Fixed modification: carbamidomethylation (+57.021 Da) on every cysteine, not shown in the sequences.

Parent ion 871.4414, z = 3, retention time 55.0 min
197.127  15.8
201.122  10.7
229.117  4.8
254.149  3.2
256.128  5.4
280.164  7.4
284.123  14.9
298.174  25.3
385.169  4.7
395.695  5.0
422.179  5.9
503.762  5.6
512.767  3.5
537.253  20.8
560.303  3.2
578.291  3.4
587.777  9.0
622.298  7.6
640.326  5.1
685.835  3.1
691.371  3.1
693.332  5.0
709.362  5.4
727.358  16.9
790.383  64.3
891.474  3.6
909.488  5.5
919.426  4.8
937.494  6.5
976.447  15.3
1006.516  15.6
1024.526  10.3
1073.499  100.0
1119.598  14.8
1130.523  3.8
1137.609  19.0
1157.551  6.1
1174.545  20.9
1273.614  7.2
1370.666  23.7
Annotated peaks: 197.127 -> int. PV, 201.122 -> int. LS, 256.128 -> int. TPG, 280.164 -> int. PLS-H2O, 284.123 -> int. PGE, 298.174 -> int. PLS, 385.169 -> int. TPGE, 395.695 -> y7++, 422.179 -> y3, 537.253 -> y10++, 587.777 -> y11++, 622.298 -> y5, 685.835 -> y13++, 693.332 -> y6, 790.383 -> y7, 919.426 -> y8, 976.447 -> y9, 1073.499 -> y10, 1174.545 -> y11, 1273.614 -> y12, 1370.666 -> y13
Peptide: (carb)-DIVMTQTPLSLPVTPGEPASISCR
Confidence in the match: 0.90
Could also be: -
Mods: carbamylation on the N-terminus | Calculated mass: 2611.2986 Da | Precursor error: +1.5 ppm | Bonds covered: 10 of 23 | Order not shown by the fragments: D1-L11, S20-I21, S22-R24

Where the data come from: Origin (species): Homo sapiens. Conditions of this sample: material: urine; method: MStern blot, Q Exactive, 75 min gradient, DDA. Fragmentation | HCD.